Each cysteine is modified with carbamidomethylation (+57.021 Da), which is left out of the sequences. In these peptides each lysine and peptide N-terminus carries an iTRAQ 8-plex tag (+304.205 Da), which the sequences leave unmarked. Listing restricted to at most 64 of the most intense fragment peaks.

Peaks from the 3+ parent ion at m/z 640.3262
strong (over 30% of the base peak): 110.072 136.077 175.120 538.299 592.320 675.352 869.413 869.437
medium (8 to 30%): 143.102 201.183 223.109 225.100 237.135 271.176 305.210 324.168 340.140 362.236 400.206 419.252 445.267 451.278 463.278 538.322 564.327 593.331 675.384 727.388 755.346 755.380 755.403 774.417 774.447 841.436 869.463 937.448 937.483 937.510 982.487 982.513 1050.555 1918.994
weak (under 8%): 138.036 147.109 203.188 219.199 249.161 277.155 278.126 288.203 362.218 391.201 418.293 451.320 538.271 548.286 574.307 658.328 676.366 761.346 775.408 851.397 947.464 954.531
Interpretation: GTEYNLYVHSYLR
Confidence: confident
Also possible: n/a
Mods: only the fixed ones | Theoretical neutral mass: 1917.9892 Da | Error: -16.9 ppm | Explained intensity: 65% | Bonds covered: 11 of 12 | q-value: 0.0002 | Source protein: Apyrase (Ahy_A06g029303, A0A445CT07) | Location: 96-108 | Protein's organism: Arachis hypogaea | Residues the ladder does not order: S10-Y11
Matched peaks: 110.072 imm. H, 136.077 imm. Y, 175.120 y1, 237.135 internal-VH, 249.161 internal-LY-CO, 271.176 y2-NH3, 277.155 internal-LY, 288.203 y2, 305.210 cleaved tag, 324.168 internal-VHS, 362.236 b1, 445.267 b2-H2O, 463.278 b2, 538.299 y4, 564.327 a3, 574.307 b3-H2O, 592.320 b3, 658.328 y5-NH3, 675.352 y5, 727.388 a4, 755.380 b4, 774.417 y6, 841.436 a5, 869.437 b5, 937.483 y7, 982.513 b6, 1050.555 y8, 1918.994 parent

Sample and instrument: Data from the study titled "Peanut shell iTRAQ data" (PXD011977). This sample is of Arachis hypogaea origin. The sample: run type: fraction series; material: shell; extract: high-pH reversed-phase peptide fraction; itraq channels: mixed treatment conditions. Proteolysis: trypsin. Instrument = TripleTOF 5600.